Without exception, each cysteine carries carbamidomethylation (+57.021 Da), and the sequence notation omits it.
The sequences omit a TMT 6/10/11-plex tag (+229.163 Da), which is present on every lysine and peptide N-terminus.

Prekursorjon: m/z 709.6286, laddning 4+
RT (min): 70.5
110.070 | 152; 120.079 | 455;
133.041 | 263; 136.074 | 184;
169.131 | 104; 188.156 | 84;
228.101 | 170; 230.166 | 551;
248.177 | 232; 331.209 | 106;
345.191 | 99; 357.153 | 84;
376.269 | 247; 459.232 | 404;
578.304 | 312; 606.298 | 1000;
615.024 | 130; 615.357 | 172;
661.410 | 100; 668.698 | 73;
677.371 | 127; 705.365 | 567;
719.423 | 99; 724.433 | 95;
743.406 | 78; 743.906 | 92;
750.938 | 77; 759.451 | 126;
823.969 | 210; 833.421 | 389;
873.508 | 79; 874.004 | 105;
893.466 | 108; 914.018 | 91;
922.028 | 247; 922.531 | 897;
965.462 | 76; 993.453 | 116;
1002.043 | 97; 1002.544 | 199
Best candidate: DNFVQCPVEALKWEERK
Confidence: high
Mods: only the fixed ones | Formula: C119[13C]12H206N29[15N]3O35S | Precursor error: -17.8 ppm | Explained intensity: 72% | Bond coverage: 11 of 16 | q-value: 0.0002 | Protein: Nocturnin (Noct, O35710) | Protein positions: 158-174 | Precursor neutral mass: 2834.485 Da
Assigned peaks:
606.298,b3
705.365,b4
230.166,whole tag
120.079,immonium F
459.232,b2
833.421,b5
578.304,a3
133.041,immonium C(cam)
376.269,y1
922.028,y11^2+
823.969,y9^2+
1002.544,y12^2+ M+1
615.357,y11^3+ M+1
615.024,y11^3+
677.371,a4
759.451,y8^2+
993.453,b6
331.209,y3^2+
874.004,y10^2+ M+1
661.410,y3
345.191,b1
1002.043,y12^2+
357.153,int. CPV
873.508,y10^2+
750.938,y8-NH3^2+
965.462,a6

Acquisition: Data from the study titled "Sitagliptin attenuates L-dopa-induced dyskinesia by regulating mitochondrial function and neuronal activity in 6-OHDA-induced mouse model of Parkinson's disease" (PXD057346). organism=Mus musculus. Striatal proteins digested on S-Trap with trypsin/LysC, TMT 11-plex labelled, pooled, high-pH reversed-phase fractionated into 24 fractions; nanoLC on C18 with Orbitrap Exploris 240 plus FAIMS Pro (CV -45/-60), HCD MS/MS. Sample conditions: run type: fraction series; material: striatum; mixed conditions: vehicle + L-dopa and sitagliptin + L-dopa; fraction: fraction 03. Proteolysis: trypsin. Mass spectrometer Orbitrap Exploris 240, fragmentation HCD.